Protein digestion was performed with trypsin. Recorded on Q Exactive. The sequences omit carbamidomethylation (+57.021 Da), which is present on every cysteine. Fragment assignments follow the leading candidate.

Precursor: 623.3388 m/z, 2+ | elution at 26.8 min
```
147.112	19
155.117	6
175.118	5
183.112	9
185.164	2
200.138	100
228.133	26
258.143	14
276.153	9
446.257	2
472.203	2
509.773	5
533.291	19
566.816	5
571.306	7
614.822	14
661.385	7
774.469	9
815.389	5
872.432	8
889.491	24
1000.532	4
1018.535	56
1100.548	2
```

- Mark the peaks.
  147.112: y1 | 276.153: y2 | 446.257: y4 | 533.291: y5 | 661.385: y6 | 774.469: y7 | 889.491: y8 | 1018.535: y9 | 509.773: y9^2+ | 228.133: b2 | 472.203: b4 | 258.143: y2-18 | 1000.532: y9-18 | 200.138: a2 | 614.822: prec-17^2+

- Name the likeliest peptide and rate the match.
  NIEDLKSGIEK
Conf.: 0.99
Also possible: n/a

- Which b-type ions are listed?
  b2 and b4.

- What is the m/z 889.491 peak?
  m/z 889.491 is labelled y8, which refers to the last 8 residues (DLKSGIEK), charge 1+.

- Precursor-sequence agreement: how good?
  Calc. m/z 623.3379, error +1.5 ppm.